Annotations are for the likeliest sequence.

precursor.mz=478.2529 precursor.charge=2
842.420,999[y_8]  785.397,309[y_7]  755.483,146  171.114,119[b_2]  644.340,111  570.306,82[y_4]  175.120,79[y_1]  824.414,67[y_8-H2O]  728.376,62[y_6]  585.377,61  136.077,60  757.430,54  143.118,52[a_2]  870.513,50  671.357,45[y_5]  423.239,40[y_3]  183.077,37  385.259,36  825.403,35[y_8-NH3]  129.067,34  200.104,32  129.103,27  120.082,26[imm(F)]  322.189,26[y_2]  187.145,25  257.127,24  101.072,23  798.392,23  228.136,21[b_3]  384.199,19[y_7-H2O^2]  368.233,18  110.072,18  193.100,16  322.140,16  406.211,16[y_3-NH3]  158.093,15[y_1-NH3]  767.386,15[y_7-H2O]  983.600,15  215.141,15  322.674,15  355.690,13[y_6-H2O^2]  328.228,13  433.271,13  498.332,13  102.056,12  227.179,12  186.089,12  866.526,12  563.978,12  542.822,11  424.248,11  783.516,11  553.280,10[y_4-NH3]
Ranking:
1. IGGGTFTFR | probable
Molecular formula: C44H66N12O12
Protein: Aldose 1-/Glucose-6-phosphate 1-epimerase (DEACI_1456, A0A8S0VWF2)
Position in protein: 75-83
Organism: Acididesulfobacillus acetoxydans
Neutral mass: 954.491 Da
Looks chimeric with: AGGYTLLLPKEDR/3 at m/z 478.27, with 129.067 = b_2; 186.089 = b_3; 644.340 = y_5; 757.430 = y_6; 870.513 = y_7; 983.600 = y_8

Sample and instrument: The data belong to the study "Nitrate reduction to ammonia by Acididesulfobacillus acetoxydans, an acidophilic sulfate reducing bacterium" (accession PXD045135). organism=Acididesulfobacillus acetoxydans. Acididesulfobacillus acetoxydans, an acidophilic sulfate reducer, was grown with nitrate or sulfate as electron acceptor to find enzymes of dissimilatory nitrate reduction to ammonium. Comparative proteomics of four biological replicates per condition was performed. Sample conditions: strain: DSM 29876; material: cells; medium: anoxic basal medium with glycerol and yeast extract; time: mid-exponential phase; treatment: nitrate as electron acceptor (20 mM nitrate). Proteins were cut into peptides with trypsin. The measurements used Orbitrap Exploris 480 as the mass spectrometer and HCD for fragmentation.